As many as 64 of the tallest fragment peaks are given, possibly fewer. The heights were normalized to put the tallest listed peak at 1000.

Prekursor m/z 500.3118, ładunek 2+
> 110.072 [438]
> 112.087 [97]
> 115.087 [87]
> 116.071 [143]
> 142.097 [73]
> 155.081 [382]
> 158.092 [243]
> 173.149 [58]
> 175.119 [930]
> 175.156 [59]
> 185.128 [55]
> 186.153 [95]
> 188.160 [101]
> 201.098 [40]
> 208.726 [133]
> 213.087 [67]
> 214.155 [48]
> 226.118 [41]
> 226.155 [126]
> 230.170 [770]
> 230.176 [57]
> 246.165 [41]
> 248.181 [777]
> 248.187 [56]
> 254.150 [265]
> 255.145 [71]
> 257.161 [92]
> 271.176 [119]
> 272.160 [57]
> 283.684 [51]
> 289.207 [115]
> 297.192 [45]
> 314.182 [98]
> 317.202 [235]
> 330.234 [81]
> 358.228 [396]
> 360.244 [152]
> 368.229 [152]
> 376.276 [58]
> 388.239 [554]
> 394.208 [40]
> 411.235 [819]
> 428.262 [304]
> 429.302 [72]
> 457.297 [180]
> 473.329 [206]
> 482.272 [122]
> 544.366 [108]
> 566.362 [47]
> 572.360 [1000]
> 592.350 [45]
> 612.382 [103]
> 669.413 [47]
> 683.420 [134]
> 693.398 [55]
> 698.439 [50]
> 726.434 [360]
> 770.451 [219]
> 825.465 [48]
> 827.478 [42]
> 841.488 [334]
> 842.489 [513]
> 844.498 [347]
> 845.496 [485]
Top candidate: [+229.1629]-SALAPGVR
Confidence: confident, 99%
Modified residues: a TMT 6/10/11-plex tag on the N-terminus
Molecular formula: C41[13C]4H79N12[15N]O12
Calculated mass: 998.6076 Da
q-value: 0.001
From protein: E3 ubiquitin-protein ligase RNF114 (RNF114, Q9Y508)
Taxon: Homo sapiens
Observed mass: 998.609 Da
Annotated peaks: {"112.087": "imm(R-NH3)", "155.081": "internal-PG", "158.092": "y1-NH3", "175.119": "y1", "185.128": "internal-AL", "226.118": "internal-APG", "230.170": "whole tag", "254.150": "internal-PGV", "257.161": "y2-NH3", "289.207": "a1", "314.182": "y3-NH3", "317.202": "b1", "360.244": "a2", "388.239": "b2", "411.235": "y4-NH3", "428.262": "y4", "473.329": "a3", "482.272": "y5-NH3", "544.366": "a4", "572.360": "b4", "612.382": "y6", "669.413": "b5", "683.420": "y7", "698.439": "a6", "726.434": "b6"}

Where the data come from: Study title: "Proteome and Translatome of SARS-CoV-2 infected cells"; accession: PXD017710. The sample derives from Homo sapiens. Conditions of this sample: run type: fraction series; material: cells; fraction: 5. The digesting enzyme was trypsin. Tandem mass spectra were obtained on Q Exactive HF by means of HCD fragmentation.